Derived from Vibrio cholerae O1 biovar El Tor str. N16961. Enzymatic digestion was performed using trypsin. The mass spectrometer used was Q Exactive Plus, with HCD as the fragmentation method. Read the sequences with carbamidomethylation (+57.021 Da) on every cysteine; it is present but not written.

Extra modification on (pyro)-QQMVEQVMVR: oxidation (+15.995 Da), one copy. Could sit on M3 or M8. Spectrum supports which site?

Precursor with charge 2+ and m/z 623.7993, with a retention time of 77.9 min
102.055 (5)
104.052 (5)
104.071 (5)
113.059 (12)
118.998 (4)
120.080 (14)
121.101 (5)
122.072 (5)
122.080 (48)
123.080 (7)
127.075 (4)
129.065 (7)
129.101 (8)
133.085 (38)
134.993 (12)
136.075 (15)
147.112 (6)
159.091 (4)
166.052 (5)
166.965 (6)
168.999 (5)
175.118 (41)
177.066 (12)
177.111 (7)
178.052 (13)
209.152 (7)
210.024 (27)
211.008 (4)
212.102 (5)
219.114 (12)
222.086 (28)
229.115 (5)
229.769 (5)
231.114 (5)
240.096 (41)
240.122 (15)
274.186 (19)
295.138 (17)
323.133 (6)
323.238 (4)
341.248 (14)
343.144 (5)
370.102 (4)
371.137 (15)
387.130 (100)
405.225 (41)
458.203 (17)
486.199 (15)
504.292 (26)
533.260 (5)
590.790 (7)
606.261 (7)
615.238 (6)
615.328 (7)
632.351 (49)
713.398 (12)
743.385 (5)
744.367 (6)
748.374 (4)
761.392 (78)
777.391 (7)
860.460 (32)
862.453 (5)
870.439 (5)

On the basis of b3 at 387.130, y5 at 632.351 and y6 at 761.392, the site that fits is M3, not M8. The modified residue is M3: (pyro)-QQM(ox)VEQVMVR.

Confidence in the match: 99%
Peak identities: 102.06 = immonium E, 104.05 = immonium M, 175.12 = y1, 212.10 = a2, 222.09 = b2-H2O, 229.12 = int(VE), 231.11 = int(VM), 240.10 = b2, 274.19 = y2, 323.13 = b3-CH4SO, 370.10 = b3-NH3, 387.13 = b3, 405.23 = y3, 458.20 = a4, 486.20 = b4, 504.29 = y4, 615.24 = b5, 615.33 = y5-NH3, 632.35 = y5, 743.39 = y6-H2O, 744.37 = y6-NH3, 761.39 = y6, 860.46 = y7